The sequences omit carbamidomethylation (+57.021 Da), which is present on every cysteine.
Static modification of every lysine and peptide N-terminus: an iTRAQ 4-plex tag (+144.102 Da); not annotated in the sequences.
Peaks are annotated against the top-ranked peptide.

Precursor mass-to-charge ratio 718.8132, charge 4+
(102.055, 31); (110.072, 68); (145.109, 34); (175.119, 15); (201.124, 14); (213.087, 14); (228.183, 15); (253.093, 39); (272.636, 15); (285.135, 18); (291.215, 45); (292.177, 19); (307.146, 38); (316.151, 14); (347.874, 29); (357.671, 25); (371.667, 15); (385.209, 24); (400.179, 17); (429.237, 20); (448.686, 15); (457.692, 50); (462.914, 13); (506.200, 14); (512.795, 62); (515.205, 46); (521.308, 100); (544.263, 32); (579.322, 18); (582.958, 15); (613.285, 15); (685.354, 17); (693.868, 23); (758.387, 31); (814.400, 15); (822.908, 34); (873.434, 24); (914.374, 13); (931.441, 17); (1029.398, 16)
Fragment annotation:
* 102.055 = E immonium
* 110.072 = H immonium
* 145.109 = intact tag
* 253.093 = int. HD
* 272.636 = b3²⁺
* 291.215 = y1
* 292.177 = b1
* 307.146 = b4-H3PO4²⁺
* 347.874 = y6³⁺
* 371.667 = b5-H3PO4²⁺
* 400.179 = b6-H3PO4²⁺
* 429.237 = b2
* 457.692 = b7-H3PO4²⁺
* 462.914 = y9³⁺
* 512.795 = y6-NH3²⁺
* 515.205 = b8-H3PO4²⁺
* 521.308 = y6²⁺
* 544.263 = b3
* 613.285 = b4-H3PO4
* 685.354 = y9-NH3²⁺
* 693.868 = y9²⁺
* 758.387 = y10²⁺
* 814.400 = y11-NH3²⁺
* 822.908 = y11²⁺
* 873.434 = y12²⁺
* 914.374 = b7-H3PO4
* 1029.398 = b8-H3PO4
Best candidate: FHDS[Phospho]EGDDTEETEDYRQFRK, 0.99
PTMs: phosphorylation on S4 | Error: +0.3 ppm | Intensity explained: 80% | Bond coverage: 9 of 19 | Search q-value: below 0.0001 | Protein: Bcl-2-associated transcription factor 1 (Bclaf1, Q8K019) | Residues: 392-411 | Order taken from the database: S4-D8, T12-D14, Y15-R19

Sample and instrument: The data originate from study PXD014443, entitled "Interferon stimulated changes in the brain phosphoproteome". Sample source (organism): Mus musculus. Urea/thiourea lysis, reduction/alkylation, trypsin digestion, 4-plex iTRAQ labelling, phosphopeptide enrichment into single, multi and non-phosphorylated pools, offline HILIC fractionation (10 fractions), DDA on Q Exactive Plus. Sample details: material: primary astrocytes; extract: singly phosphorylated peptides; fraction: 2. Enzyme used for proteolysis: trypsin.